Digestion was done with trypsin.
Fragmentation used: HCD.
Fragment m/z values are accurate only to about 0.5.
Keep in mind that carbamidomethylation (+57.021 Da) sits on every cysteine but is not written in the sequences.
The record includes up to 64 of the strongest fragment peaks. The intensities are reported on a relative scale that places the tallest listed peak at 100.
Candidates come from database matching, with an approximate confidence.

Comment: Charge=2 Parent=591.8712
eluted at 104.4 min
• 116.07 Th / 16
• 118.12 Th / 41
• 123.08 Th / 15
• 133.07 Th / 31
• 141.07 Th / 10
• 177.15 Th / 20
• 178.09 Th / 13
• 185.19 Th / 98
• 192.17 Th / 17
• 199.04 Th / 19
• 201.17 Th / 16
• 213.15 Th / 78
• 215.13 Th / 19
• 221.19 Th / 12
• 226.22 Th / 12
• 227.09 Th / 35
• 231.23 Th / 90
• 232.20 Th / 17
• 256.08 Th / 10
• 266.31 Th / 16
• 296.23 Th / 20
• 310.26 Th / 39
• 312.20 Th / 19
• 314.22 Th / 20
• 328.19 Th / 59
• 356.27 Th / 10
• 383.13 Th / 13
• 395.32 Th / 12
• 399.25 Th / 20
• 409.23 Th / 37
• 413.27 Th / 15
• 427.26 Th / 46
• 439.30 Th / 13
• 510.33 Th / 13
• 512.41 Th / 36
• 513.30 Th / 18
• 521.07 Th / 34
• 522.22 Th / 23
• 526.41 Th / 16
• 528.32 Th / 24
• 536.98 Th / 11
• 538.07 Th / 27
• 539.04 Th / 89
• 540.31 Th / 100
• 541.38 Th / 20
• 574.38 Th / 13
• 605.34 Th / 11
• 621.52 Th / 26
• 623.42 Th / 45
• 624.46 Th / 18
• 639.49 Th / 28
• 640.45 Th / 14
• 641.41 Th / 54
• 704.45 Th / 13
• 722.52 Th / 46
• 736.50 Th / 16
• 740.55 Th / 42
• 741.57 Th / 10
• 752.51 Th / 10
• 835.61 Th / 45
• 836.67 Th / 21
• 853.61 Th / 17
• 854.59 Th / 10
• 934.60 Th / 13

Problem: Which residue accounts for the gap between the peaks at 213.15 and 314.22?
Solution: The peaks are 101.07 apart, matching threonine (T) with residue mass 101.05.

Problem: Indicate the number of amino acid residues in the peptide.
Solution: 11 residues.

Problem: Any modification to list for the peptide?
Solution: No.

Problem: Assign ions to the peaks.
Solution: 118.12 y1 +V, 231.23 y2 +L, 213.15 b2 +VL, 314.22 b3 +T, 540.31 b5 +PE, 641.41 b6 +T, 740.55 b7 +V, 853.61 b8 +L, 312.20 y3-18, 296.23 b3-18, 623.42 b6-18, 934.60 b9-18, 185.19 a2, 541.38 b5 13C, 624.46 b6-18 13C, 741.57 b7 13C, 854.59 b8 13C

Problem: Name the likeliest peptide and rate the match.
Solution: VLTPETVLVLV, confident

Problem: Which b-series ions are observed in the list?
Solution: b2, b3, b5, b6, b7 and b8.

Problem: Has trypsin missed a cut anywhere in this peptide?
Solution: None.

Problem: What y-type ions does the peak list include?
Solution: y1 and y2.